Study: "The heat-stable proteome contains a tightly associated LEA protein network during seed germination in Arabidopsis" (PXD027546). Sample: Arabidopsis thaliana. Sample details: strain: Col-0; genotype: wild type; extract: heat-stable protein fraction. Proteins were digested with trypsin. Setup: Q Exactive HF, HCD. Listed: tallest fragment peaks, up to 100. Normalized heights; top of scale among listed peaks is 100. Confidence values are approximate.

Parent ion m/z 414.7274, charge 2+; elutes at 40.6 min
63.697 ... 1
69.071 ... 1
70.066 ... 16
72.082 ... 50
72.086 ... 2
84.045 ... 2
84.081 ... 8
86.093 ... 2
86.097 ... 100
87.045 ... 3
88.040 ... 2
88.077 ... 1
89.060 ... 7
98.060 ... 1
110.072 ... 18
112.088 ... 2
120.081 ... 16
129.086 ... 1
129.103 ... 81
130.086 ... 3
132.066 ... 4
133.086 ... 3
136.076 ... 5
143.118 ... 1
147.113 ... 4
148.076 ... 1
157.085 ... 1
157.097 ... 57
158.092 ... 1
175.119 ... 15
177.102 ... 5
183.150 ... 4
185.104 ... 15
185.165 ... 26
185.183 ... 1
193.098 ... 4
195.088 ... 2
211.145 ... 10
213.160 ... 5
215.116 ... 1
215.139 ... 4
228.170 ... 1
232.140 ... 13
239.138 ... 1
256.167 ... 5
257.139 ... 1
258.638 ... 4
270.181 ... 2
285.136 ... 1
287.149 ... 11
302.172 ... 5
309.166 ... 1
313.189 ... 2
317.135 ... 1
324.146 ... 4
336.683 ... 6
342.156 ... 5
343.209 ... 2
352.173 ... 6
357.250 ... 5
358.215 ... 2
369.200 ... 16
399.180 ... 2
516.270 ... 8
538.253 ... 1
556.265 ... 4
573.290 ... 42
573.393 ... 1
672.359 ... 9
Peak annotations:
- 175.119: y1
- 232.140: y2
- 369.200: y3
- 516.270: y4
- 258.638: y4^2
- 573.290: y5
- 287.149: y5^2
- 672.359: y6
- 336.683: y6^2
- 157.097: b1
- 256.167: b2
- 313.189: b3
- 158.092: y1-17
- 215.116: y2-17
- 352.173: y3-17
- 556.265: y5-17
- 129.103: a1
- 228.170: a2
- 195.088: int(HG)
- 257.139: int(FH-28)
- 285.136: int(FH)
- 342.156: int(GFH)
- 399.180: int(GFHG)
- 72.082: imm. V
- 86.097: imm. L/I
- 110.072: imm. H
- 112.088: imm. R-17
- 120.081: imm. F
Candidate: [+43.0058]-LVGFHGR, fairly confident, 85%
PTMs: carbamylation on the N-terminus | Precursor mass error: +0.0 ppm | Explained intensity: 74% | Bond coverage: 6 of 6 | Order not fixed by the main ion series: none